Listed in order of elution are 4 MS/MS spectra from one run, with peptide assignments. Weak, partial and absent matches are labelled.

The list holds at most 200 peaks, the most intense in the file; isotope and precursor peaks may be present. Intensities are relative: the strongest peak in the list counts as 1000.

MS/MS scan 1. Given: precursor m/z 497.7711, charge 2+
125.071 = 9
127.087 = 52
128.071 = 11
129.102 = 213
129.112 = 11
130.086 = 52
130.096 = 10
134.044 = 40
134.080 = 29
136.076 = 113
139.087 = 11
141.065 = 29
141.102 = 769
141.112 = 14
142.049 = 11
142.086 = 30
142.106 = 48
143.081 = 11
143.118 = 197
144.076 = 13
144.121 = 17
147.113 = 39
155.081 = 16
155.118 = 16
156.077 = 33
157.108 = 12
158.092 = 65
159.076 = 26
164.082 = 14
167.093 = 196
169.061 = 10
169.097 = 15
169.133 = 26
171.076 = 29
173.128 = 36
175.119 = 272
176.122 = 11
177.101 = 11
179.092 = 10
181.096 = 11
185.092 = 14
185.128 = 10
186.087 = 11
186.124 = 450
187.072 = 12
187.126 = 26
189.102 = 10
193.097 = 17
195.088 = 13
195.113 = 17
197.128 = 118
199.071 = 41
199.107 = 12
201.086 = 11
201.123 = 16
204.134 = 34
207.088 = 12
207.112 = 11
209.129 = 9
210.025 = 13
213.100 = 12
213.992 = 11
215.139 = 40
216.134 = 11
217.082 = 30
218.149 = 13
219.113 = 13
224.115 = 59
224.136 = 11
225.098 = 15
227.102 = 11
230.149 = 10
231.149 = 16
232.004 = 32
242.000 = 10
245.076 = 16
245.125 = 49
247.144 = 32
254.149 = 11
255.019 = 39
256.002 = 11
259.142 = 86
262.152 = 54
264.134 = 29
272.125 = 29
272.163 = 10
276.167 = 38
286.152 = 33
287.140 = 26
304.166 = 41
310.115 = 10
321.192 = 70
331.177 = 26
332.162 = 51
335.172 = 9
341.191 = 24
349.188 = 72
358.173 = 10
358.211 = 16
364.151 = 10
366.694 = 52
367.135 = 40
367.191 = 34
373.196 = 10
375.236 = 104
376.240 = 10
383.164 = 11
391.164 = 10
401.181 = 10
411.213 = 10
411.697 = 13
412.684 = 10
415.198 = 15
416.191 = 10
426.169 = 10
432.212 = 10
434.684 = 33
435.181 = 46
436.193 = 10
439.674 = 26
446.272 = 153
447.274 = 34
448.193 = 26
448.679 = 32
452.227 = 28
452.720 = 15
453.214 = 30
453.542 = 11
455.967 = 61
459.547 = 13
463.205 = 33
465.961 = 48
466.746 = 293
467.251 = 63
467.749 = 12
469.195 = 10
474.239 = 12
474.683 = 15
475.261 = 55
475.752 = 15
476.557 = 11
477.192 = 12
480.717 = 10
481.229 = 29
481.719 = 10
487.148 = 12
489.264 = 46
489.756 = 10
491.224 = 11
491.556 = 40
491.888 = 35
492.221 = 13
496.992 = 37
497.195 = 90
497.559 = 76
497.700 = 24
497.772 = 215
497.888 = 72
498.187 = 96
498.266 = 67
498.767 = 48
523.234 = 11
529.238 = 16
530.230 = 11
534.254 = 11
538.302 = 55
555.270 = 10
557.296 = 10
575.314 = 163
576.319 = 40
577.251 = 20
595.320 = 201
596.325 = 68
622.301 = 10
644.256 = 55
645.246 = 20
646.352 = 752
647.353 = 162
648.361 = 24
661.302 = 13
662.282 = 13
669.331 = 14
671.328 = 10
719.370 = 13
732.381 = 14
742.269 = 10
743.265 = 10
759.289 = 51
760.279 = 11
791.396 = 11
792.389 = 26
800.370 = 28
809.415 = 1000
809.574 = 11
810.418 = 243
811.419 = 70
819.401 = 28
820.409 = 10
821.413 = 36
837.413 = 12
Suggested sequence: (cam)-KYAEAVTR
Chance of being right: 80%
Other candidates: K(cam)YAEAVTR (5%)
Interpreted peaks under the best match: 129.112 -> imm. R | 136.076 -> imm. Y | 157.108 -> y1-H2O | 158.092 -> y1-NH3 | 173.128 -> internal VT-CO | 175.119 -> y1 | 176.122 -> y1 iso1 | 186.124 -> b1 | 187.126 -> b1 iso1 | 201.086 -> internal AE | 201.123 -> internal VT | 259.142 -> y2-NH3 | 272.125 -> internal AEA | 276.167 -> y2 | 321.192 -> a2 | 331.177 -> b2-H2O | 332.162 -> b2-NH3 | 349.188 -> b2 | 358.211 -> y3-NH3 | 364.151 -> internal YAE | 375.236 -> y3 | 376.240 -> y3 iso1 | 446.272 -> y4 | 447.274 -> y4 iso1 | 497.772 -> parent^2 | 575.314 -> y5 | 576.319 -> y5 iso1 | 646.352 -> y6 | 647.353 -> y6 iso1 | 648.361 -> y6 iso2 | 719.370 -> b6 | 791.396 -> y7-H2O | 792.389 -> y7-NH3 | 809.415 -> y7 | 810.418 -> y7 iso1 | 811.419 -> y7 iso2

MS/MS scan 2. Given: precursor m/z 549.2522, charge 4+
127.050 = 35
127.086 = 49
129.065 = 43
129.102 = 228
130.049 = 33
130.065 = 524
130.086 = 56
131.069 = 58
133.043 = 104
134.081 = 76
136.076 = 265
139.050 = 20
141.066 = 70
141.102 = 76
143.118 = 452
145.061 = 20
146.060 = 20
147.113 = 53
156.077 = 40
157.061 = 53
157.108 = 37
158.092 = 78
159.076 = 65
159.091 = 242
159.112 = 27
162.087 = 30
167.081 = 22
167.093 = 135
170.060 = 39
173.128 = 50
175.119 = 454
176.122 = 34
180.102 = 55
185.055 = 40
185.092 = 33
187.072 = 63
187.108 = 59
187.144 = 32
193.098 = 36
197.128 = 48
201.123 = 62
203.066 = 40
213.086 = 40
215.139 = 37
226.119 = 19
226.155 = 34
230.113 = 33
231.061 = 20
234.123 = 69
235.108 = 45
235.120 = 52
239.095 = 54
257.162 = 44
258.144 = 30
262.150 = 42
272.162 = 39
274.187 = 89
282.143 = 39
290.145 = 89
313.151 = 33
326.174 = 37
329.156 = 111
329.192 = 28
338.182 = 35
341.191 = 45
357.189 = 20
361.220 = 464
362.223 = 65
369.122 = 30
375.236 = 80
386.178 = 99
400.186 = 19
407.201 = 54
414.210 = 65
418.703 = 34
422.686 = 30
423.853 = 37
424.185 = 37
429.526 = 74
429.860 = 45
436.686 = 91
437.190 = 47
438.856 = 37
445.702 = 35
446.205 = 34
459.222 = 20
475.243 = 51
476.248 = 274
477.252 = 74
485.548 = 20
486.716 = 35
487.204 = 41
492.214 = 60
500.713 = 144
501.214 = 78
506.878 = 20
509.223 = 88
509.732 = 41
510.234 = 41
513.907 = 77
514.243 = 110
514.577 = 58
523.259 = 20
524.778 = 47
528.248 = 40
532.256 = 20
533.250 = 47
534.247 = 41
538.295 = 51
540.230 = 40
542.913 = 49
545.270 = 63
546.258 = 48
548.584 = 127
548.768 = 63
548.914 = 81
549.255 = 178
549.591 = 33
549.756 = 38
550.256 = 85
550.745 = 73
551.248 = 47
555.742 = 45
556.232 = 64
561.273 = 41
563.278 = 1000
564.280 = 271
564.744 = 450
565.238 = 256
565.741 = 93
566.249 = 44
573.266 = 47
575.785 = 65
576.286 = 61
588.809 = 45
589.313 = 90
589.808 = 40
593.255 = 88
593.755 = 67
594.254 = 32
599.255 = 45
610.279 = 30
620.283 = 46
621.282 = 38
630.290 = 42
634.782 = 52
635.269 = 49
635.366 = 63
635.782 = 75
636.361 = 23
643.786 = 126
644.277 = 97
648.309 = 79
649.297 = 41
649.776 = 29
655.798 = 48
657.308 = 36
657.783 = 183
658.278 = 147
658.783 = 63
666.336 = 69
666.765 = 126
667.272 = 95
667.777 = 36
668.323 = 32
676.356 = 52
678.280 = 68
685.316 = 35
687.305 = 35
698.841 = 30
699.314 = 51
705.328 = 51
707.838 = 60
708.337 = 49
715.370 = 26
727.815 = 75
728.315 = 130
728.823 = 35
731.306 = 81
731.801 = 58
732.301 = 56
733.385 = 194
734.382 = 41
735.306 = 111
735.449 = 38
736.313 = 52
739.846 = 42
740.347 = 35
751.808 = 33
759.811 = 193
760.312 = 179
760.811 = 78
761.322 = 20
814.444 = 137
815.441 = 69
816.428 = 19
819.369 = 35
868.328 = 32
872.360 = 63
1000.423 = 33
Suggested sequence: (cam)-RGDYADHQQWM(ox)GLSDSVR
Chance of being right: 45%
Other candidates: RGDYADH(cam)QQWM(ox)GLSDSVR (15%); RGDYAD(cam)HQQWM(ox)GLSDSVR (5%); RGD(cam)YADHQQWM(ox)GLSDSVR (5%)
Interpreted peaks under the best match: 136.076 -> imm. Y | 157.108 -> y1-H2O | 158.092 -> y1-NH3 | 159.076 -> internal AD-CO | 159.091 -> imm. W | 159.112 -> internal SV-CO | 173.128 -> internal LS-CO | 175.119 -> y1 | 176.122 -> y1 iso1 | 185.055 -> internal SD-H2O | 187.072 -> internal AD | 187.108 -> internal SV | 201.123 -> internal LS | 203.066 -> internal SD | 230.113 -> y4-NH3^2 | 235.108 -> internal YA | 257.162 -> y2-NH3 | 258.144 -> internal GLS | 274.187 -> y2 | 282.143 -> y5^2 | 361.220 -> y3 | 362.223 -> y3 iso1 | 386.178 -> b3 | 436.686 -> b7^2 | 437.190 -> b7^2 iso1 | 438.856 -> b10^3 | 459.222 -> y4-NH3 | 476.248 -> y4 | 477.252 -> y4 iso1 | 500.713 -> b8^2 | 501.214 -> b8^2 iso1 | 506.878 -> b12^3 | 533.250 -> parent-CH4SO^4 | 545.270 -> y5-H2O | 546.258 -> y5-NH3 | 555.742 -> b9-H2O^2 | 556.232 -> b9-NH3^2 | 563.278 -> y5 | 564.280 -> y5 iso1 | 564.744 -> b9^2 | 620.283 -> b5 | 621.282 -> b5 iso1 | 657.783 -> b10^2 | 676.356 -> y6 | 715.370 -> y7-H2O | 731.306 -> b11^2 | 731.801 -> b11^2 iso1 | 732.301 -> b11^2 iso2 | 733.385 -> y7 | 734.382 -> y7 iso1 | 735.306 -> b6 | 736.313 -> b6 iso1 | 759.811 -> b12^2 | 760.312 -> b12^2 iso1 | 760.811 -> b12^2 iso2 | 872.360 -> b7 | 1000.423 -> b8

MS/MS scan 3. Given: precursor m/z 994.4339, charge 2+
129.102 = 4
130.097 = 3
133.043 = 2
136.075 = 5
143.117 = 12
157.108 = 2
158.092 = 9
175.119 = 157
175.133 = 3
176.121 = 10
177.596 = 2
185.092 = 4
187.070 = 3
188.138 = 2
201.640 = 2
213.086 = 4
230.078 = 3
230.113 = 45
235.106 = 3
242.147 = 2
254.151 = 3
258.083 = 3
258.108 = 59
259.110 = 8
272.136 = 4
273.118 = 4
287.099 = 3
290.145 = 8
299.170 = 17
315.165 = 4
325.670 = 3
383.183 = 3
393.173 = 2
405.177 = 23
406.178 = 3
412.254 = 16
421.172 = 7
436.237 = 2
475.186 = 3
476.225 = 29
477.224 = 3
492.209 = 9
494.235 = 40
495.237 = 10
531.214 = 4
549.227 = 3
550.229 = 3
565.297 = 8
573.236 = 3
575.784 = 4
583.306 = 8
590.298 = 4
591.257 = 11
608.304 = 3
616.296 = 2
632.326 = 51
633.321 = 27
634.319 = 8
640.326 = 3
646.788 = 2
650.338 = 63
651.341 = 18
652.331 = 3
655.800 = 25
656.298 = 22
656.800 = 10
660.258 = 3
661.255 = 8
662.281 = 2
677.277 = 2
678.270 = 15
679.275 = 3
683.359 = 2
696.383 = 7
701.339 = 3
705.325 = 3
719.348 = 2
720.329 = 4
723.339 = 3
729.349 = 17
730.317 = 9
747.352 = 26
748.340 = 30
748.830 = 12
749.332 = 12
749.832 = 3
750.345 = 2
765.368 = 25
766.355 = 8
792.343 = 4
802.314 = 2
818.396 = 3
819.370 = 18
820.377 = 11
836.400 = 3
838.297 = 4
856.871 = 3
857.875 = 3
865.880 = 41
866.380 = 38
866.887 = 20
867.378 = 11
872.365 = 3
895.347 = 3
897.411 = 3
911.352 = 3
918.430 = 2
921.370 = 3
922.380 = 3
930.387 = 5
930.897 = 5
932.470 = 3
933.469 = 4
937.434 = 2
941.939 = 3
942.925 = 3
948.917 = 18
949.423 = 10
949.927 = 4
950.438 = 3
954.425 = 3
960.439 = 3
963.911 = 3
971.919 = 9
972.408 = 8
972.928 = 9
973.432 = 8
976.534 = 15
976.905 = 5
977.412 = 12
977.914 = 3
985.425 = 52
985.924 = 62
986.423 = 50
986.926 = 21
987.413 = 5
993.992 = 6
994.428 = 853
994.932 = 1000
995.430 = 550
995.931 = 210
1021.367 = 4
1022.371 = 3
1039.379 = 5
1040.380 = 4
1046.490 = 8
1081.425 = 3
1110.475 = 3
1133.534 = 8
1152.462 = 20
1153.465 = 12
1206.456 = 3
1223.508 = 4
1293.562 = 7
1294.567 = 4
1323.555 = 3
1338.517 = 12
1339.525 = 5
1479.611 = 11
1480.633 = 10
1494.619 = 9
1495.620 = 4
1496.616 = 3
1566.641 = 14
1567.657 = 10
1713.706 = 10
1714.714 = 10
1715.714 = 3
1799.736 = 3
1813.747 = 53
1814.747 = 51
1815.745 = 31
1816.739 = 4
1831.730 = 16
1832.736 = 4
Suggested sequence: (cam)-AEFSGEC(cam)SNLADRGFDR
Chance of being right: 55%
Other candidates: AE(cam)FSGEC(cam)SNLADRGFDR (25%)
Interpreted peaks under the best match: 133.043 -> imm. C(cam) | 157.108 -> y1-H2O | 158.092 -> y1-NH3 | 175.119 -> y1 | 176.121 -> y1 iso1 | 187.070 -> internal GE | 230.113 -> a2 | 235.106 -> internal FS | 258.108 -> b2 | 259.110 -> b2 iso1 | 272.136 -> y2-H2O | 273.118 -> y2-NH3 | 290.145 -> y2 | 299.170 -> internal NLA | 315.165 -> internal SNL | 405.177 -> b3 | 406.178 -> b3 iso1 | 421.172 -> internal EFSG | 476.225 -> y4-H2O | 477.224 -> y4-H2O iso1 | 492.209 -> b4 | 494.235 -> y4 | 495.237 -> y4 iso1 | 531.214 -> b5-H2O | 549.227 -> b5 | 575.784 -> y10^2 | 632.326 -> y5-H2O | 633.321 -> y5-NH3 | 634.319 -> y5-NH3 iso1 | 646.788 -> y11-H2O^2 | 650.338 -> y5 | 651.341 -> y5 iso1 | 655.800 -> y11^2 | 656.298 -> y11^2 iso1 | 656.800 -> y11^2 iso2 | 660.258 -> b6-H2O | 678.270 -> b6 | 679.275 -> b6 iso1 | 720.329 -> y12^2 | 747.352 -> y6-H2O | 748.340 -> y6-NH3 | 748.830 -> y13^2 | 749.332 -> y13^2 iso1 | 749.832 -> y13^2 iso2 | 765.368 -> y6 | 792.343 -> y14^2 | 818.396 -> y7-H2O | 819.370 -> y7-NH3 | 820.377 -> y7-NH3 iso1 | 836.400 -> y7 | 838.297 -> b7 | 856.871 -> y15-H2O^2 | 865.880 -> y15^2 | 866.380 -> y15^2 iso1 | 866.887 -> y15^2 iso2 | 930.387 -> y16^2 | 930.897 -> y16^2 iso1 | 932.470 -> y8-NH3 | 985.425 -> parent-H2O^2 | 985.924 -> parent-H2O^2 iso1 | 986.423 -> parent-H2O^2 iso2 | 986.926 -> parent-H2O^2 iso3 | 994.428 -> parent^2 | 994.932 -> parent^2 iso1 | 995.430 -> parent^2 iso2 | 995.931 -> parent^2 iso3 | 1021.367 -> b9-H2O | 1022.371 -> b9-H2O iso1 | 1039.379 -> b9 | 1040.380 -> b9 iso1 | 1046.490 -> y9-NH3 | 1133.534 -> y10-NH3 | 1152.462 -> b10 | 1153.465 -> b10 iso1 | 1206.456 -> b11-NH3 | 1223.508 -> b11 | 1293.562 -> y11-NH3 | 1294.567 -> y11-NH3 iso1 | 1338.517 -> b12 | 1339.525 -> b12 iso1 | 1479.611 -> y13-NH3 | 1494.619 -> b13 | 1495.620 -> b13 iso1 | 1496.616 -> b13 iso2 | 1566.641 -> y14-NH3 | 1567.657 -> y14-NH3 iso1 | 1713.706 -> y15-NH3 | 1714.714 -> y15-NH3 iso1 | 1715.714 -> y15-NH3 iso2 | 1813.747 -> b16 | 1814.747 -> b16 iso1 | 1815.745 -> b16 iso2 | 1816.739 -> b16 iso3

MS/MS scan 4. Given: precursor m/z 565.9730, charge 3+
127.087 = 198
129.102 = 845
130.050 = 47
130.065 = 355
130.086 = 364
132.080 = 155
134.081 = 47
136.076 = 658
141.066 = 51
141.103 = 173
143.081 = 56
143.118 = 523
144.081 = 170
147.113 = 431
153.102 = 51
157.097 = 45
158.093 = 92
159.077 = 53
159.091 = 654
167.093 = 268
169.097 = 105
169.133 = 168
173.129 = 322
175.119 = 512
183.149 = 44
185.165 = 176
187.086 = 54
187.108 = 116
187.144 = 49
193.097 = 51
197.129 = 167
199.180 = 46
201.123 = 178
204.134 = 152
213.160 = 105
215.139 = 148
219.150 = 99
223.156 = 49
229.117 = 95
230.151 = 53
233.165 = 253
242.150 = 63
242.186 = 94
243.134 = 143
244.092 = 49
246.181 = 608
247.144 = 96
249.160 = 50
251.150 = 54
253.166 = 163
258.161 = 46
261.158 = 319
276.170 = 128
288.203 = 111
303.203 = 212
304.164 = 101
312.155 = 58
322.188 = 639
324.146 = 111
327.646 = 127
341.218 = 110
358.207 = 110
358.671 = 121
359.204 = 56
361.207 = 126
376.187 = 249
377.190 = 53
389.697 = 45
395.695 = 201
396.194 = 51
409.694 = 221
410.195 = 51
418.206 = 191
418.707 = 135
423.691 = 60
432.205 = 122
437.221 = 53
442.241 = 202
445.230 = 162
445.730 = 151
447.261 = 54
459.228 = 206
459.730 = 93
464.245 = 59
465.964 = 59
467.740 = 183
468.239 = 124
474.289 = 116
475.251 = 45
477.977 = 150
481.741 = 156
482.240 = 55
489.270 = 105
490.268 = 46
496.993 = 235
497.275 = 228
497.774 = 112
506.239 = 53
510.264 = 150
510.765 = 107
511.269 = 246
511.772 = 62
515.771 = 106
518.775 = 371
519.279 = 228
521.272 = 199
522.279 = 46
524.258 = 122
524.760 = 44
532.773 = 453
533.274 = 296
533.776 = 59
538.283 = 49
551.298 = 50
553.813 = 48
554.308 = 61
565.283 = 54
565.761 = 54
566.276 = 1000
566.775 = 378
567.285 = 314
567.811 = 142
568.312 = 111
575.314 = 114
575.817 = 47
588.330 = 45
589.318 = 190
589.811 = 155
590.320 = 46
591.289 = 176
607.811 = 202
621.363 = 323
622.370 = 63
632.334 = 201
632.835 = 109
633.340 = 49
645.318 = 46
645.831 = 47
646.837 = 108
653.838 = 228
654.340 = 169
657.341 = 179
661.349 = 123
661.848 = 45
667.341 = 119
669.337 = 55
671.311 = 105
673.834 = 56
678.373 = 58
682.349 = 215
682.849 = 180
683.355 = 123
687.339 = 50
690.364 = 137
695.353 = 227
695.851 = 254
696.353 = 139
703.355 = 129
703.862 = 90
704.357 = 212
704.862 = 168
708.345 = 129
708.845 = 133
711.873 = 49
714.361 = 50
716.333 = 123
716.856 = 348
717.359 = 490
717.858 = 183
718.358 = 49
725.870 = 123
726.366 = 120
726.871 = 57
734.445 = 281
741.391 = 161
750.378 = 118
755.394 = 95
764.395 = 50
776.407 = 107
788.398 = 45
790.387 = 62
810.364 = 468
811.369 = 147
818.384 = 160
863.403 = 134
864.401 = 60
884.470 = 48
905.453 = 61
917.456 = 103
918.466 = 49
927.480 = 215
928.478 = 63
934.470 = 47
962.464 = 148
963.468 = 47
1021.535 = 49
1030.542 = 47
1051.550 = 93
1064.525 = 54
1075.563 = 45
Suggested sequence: SDRDK(glut)FVIFLDVK
Chance of being right: 80%
Other candidates: nothing close
Interpreted peaks: 129.102 -> y1-H2O | 130.086 -> y1-NH3 | 147.113 -> y1 | 246.181 -> y2 | 358.671 -> b5^2 | 361.207 -> y3 | 423.691 -> b6-NH3^2 | 432.205 -> b6^2 | 474.289 -> y4 | 481.741 -> b7^2 | 482.240 -> b7^2 iso1 | 538.283 -> b8^2 | 621.363 -> y5 | 622.370 -> y5 iso1 | 716.333 -> b5 | 716.856 -> b11-H2O^2 | 717.359 -> b11-NH3^2 | 717.858 -> b11-NH3^2 iso1 | 718.358 -> b11-NH3^2 iso2 | 725.870 -> b11^2 | 726.366 -> b11^2 iso1 | 726.871 -> b11^2 iso2 | 734.445 -> y6 | 863.403 -> b6 | 864.401 -> b6 iso1 | 934.470 -> a7 | 962.464 -> b7 | 963.468 -> b7 iso1 | 1075.563 -> b8

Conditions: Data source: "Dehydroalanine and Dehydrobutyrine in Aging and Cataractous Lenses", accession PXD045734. Organism of origin: Homo sapiens. Experimental condition: material: lens fiber cells; extract: urea-insoluble fraction; lens region: inner nucleus. Enzyme used for proteolysis: trypsin. Mass spectrometer: Q Exactive. Fragmentation method: HCD.